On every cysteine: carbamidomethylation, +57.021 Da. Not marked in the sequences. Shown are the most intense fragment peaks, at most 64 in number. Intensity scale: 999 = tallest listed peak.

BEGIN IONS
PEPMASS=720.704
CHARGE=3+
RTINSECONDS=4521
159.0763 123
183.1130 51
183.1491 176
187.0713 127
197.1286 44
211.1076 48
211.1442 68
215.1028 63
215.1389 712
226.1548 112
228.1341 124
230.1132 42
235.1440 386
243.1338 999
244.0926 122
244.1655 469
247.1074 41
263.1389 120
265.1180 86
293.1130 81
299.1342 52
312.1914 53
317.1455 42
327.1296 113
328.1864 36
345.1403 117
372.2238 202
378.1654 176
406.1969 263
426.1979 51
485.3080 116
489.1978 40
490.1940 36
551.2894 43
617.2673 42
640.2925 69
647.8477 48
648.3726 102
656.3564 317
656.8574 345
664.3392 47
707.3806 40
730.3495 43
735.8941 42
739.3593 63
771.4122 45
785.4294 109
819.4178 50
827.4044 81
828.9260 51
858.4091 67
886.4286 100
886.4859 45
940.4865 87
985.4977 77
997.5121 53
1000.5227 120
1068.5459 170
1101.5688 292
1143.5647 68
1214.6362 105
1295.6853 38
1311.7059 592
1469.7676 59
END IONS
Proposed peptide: IEYVDAGTPITNTHYIGAPK (99%)
Elemental formula: C98H150N24O31
Monoisotopic mass: 2159.0899 Da
Explained intensity: 80%
Bonds covered: 12 of 19
Protein match: All-trans-retinol 13,14-reductase (retsat.2, A0A8C4HDT6)
Position in protein: 473-492
Organism: Dicentrarchus labrax
Annotated peaks: y2 (244.1655) | y4 (372.2238) | y5 (485.3080) | y6 (648.3726) | y7 (785.4294) | y8 (886.4859) | y9 (1000.5227) | y10 (1101.5688) | y10++ (551.2894) | y12 (1311.7059) | y12++ (656.3564) | y14 (1469.7676) | b2 (243.1338) | b3 (406.1969) | y2-H2O (226.1548) | y12-NH3++ (647.8477) | y16-H2O++ (819.4178) | b16-NH3++ (886.4286) | a2 (215.1389) | internal GT (159.0763) | internal PI-CO (183.1491) | internal DA (187.0713) | internal PI (211.1442) | internal VD (215.1028) | internal AGT (230.1132) | internal YV-CO (235.1440) | internal DAG (244.0926) | internal YV (263.1389) | internal EY-CO (265.1180) | internal EY (293.1130) | internal TNT-H2O (299.1342) | internal TPI (312.1914) | internal TNT (317.1455) | internal DAGT (345.1403) | internal YVD (378.1654) | internal PITNTH (664.3392) | y12++ 13C (656.8574)

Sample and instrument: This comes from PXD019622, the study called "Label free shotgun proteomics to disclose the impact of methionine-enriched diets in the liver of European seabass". In terms of species, the sample is from Dicentrarchus labrax. European seabass juveniles were fed plant-based diets with four dietary methionine levels (0.77%, 1%, 1.36% and 1.66% w/w; 1% is the reference diet) for 85 days in triplicate tanks. Liver proteomes of three fish per tank (nine per diet) were compared by label-free shotgun proteomics to assess the hepatic response to methionine supplementation. Sample conditions: material: liver; time: 85 days of feeding. Protease used: trypsin. Run on Q Exactive.